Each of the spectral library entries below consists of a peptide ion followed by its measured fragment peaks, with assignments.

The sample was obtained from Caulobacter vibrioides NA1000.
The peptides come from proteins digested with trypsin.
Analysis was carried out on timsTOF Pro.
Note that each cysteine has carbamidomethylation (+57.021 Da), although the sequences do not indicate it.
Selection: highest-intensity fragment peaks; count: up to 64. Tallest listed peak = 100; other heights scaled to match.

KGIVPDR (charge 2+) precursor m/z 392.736
196.58[4] | 213.09[5] [int. PD] | 213.13[3] | 230.11[4] | 252.14[4] |
254.57[5] | 258.14[4] | 261.11[4] | 271.18[3] | 273.12[6] [y2-NH3] |
276.15[4] | 284.15[3] | 285.19[4] | 310.14[5] | 311.17[4] |
329.07[4] | 330.17[5] | 333.14[6] | 337.19[4] | 343.23[4] |
345.15[4] | 345.18[6] | 356.16[8] | 356.17[3] | 357.08[4] |
357.66[7] | 358.16[4] | 363.19[46] | 364.22[3] | 370.17[39] [y3-NH3] |
371.69[4] | 375.21[4] | 384.19[3] | 387.20[28] [y3] | 395.88[6] |
402.21[4] | 403.22[5] | 410.11[3] | 431.21[5] | 444.24[4] |
449.12[4] | 462.26[8] | 468.23[3] | 483.25[3] | 486.27[43] [y4] |
497.25[5] | 513.26[4] | 526.23[6] | 530.33[3] | 539.32[3] |
541.30[3] | 541.34[4] | 549.21[3] | 556.23[3] | 559.30[41] |
599.35[29] [y5] | 630.32[3] | 639.29[6] | 639.31[5] | 656.37[100] [y6] |
666.37[6] | 684.37[6] | 690.34[13] | 784.45[7]
ID confidence: 95%

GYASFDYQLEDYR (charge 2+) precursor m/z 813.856
221.09[22] [b2] | 261.08[8] | 292.13[38] [b3] | 323.14[10] | 334.13[34] |
338.18[65] [y2] | 339.18[10] | 350.13[27] [int. SFD] | 357.21[7] | 379.16[39] [b4] |
420.16[7] | 421.17[22] [int. ASFD] | 437.18[16] | 453.21[35] [y3] | 480.22[11] |
508.22[33] [b5-H2O] | 553.21[16] | 582.25[96] [y4] | 583.28[9] | 610.68[7] |
623.25[11] [b6-H2O] | 624.25[15] | 641.26[9] [b6] | 673.40[7] | 678.31[9] [y5-NH3] |
695.31[7] | 695.34[82] [y5] | 703.82[19] [y11^2] | 710.17[7] | 713.30[8] |
714.31[12] | 722.31[9] | 731.32[8] | 788.03[9] | 792.83[7] |
794.70[7] | 795.83[7] | 799.04[7] | 799.71[7] | 804.84[12] |
805.35[14] [parent-NH3^2] | 815.82[17] | 816.45[8] | 816.87[7] | 823.39[100] [y6] |
877.75[11] | 932.38[8] [b8] | 933.37[9] | 971.98[8] | 986.46[63] [y7] |
1045.46[8] [b9] | 1056.50[8] | 1101.48[38] [y8] | 1103.49[27] | 1248.56[97] [y9] |
1335.58[24] | 1335.59[44] [y10] | 1335.64[10] | 1407.63[37] | 1454.64[7] |
1611.73[18] | 1626.71[96] [parent] | 1627.62[22] | 1627.86[32]
ID confidence: 99%